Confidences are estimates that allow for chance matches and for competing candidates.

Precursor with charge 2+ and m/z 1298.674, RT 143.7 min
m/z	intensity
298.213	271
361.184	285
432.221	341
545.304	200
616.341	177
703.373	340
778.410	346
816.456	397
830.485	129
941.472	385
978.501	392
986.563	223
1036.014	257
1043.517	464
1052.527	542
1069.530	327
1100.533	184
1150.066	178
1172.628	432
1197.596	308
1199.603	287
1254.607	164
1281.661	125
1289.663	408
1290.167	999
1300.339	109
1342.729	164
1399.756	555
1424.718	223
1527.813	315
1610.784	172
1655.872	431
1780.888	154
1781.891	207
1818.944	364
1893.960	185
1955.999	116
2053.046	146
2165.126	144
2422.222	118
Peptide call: VVVVEDHYQQGGLGEAVLSALAGER (near certain)
Modified residues: none
Formula: C113H182N32O38
Monoisotopic mass: 2595.3293 Da
Cleavages seen: 19 of 24
Protein match: transketolase (Tkt, Q9VHN7)
Organism: Drosophila melanogaster
Order taken from the database: G12-L13, G14-E15, A16-V17, G23-E24
Peak identities:
b3	298.213
y3	361.184
y4	432.221
y5	545.304
y6	616.341
y7	703.373
b7	778.410
y8	816.456
b8	941.472
y19^2	978.501
y10	986.563
y20^2	1036.014
b9	1069.530
y21^2	1100.533
y22^2	1150.066
y12	1172.628
b10	1197.596
y23^2	1199.603
b11	1254.607
precursor-H2O^2	1289.663
precursor-NH3^2	1290.167
y14	1342.729
y15	1399.756
b13	1424.718
y16	1527.813
b15	1610.784
y17	1655.872
b17	1780.888
b17+i	1781.891
y18	1818.944
b18	1893.960
y19	1955.999
b21	2165.126
b24	2422.222

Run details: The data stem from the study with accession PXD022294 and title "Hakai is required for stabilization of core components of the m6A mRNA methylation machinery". Derived from Drosophila melanogaster. Sample conditions: strain: S2R+; material: cells; silac mix: Hakai knockdown (heavy) vs lacZ control knockdown (light), forward. The protease used was trypsin. Mass spectrometer: Q Exactive Plus. Fragmentation method: HCD.